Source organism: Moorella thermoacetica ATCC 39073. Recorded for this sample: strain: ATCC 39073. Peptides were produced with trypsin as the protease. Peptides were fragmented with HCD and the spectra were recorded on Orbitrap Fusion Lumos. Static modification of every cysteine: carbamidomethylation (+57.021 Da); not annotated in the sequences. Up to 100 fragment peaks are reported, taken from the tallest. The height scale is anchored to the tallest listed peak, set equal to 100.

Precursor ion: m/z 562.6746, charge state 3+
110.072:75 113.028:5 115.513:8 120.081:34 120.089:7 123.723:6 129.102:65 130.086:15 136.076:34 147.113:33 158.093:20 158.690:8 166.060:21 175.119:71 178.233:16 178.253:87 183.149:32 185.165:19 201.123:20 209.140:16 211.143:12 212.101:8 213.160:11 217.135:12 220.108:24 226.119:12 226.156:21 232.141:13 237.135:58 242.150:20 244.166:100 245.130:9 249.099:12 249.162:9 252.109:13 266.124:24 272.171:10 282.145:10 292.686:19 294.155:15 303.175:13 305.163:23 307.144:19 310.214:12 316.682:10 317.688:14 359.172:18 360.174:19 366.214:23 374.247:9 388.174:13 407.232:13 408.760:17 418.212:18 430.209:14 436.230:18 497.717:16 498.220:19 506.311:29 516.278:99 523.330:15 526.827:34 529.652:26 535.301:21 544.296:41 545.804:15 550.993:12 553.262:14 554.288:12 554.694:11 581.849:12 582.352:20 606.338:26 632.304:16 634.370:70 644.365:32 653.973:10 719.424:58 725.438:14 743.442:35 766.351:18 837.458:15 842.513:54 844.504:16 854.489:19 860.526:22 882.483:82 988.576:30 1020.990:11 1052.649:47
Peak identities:
* 110.072 = Imm-H
* 129.102 = y1-18
* 130.086 = y1-17
* 147.113 = y1
* 209.140 = a2
* 226.119 = PAG internal
* 237.135 = b2
* 294.155 = b3
* 310.214 = PIV internal
* 317.688 = b6^2
* 366.214 = b7^2
* 506.311 = b5
* 516.278 = y6
* 526.827 = y11^2
* 529.652 = y16^3
* 581.849 = y12-18^2
* 634.370 = b6
* 725.438 = y15^2
* 743.442 = y8
* 842.513 = y9
* 844.504 = b8
* 1052.649 = y11
Rank 1: VHGVIQPIVVKPAGSGK, probability 0.99
PTMs: none | Molecular formula: C77H132N22O20 | Monoisotopic mass: 1684.9988 Da | Matched intensity: 35% | Backbone bonds with an ion: 10 of 16 | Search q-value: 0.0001 | Neutral mass: 1685.002 Da